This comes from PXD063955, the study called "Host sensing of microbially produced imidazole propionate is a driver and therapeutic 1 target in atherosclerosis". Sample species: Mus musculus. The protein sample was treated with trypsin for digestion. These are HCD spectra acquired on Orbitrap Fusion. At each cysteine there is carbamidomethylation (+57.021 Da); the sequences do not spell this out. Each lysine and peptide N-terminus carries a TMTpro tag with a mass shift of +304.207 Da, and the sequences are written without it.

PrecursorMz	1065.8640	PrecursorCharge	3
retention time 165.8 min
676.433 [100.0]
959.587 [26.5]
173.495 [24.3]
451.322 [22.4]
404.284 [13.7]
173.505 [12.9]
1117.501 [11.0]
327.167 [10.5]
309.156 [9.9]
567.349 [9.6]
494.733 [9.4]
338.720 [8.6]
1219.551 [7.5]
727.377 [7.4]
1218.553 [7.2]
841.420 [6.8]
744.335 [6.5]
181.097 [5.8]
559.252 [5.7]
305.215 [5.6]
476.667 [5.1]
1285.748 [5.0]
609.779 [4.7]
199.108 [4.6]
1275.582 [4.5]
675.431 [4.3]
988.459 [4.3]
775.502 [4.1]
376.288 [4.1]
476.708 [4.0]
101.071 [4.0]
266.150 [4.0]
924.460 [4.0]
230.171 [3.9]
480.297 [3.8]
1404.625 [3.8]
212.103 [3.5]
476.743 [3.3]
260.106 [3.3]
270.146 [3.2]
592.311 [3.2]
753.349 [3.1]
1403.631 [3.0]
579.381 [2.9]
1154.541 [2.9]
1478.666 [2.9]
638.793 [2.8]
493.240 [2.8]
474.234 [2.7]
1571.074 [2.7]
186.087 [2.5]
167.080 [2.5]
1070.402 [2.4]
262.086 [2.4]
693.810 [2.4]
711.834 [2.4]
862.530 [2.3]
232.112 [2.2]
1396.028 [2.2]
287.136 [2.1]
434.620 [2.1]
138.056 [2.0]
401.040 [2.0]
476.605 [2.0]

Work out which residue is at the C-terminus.
Lysine (K).

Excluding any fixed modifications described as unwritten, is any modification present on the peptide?
Yes; oxidation on M5.

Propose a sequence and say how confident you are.
VYCNM[+15.9949]ETGQTCVFPTQPSVPQK, probability 0.99

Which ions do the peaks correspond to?
m/z 451.322: y1
m/z 579.381: y2
m/z 676.433: y3
m/z 338.720: y3^2
m/z 775.502: y4
m/z 862.530: y5
m/z 959.587: y6
m/z 480.297: y6^2
m/z 1285.748: y9
m/z 404.284: b1
m/z 567.349: b2
m/z 727.377: b3
m/z 841.420: b4
m/z 988.459: b5
m/z 1117.501: b6
m/z 1218.553: b7
m/z 1275.582: b8
m/z 1403.631: b9
m/z 924.460: b5-CH4SO
m/z 376.288: a1
m/z 181.097: internal PT-H2O
m/z 186.087: internal GQ
m/z 199.108: internal PT
m/z 232.112: internal CV-CO
m/z 260.106: internal CV
m/z 262.086: internal NM[+15.9949]
m/z 287.136: internal TGQ
m/z 309.156: internal PTQ-H2O
m/z 327.167: internal PTQ
m/z 474.234: internal FPTQ
m/z 101.071: imm. Q
m/z 305.215: intact tag
m/z 1219.551: b7+i
m/z 1404.625: b9+i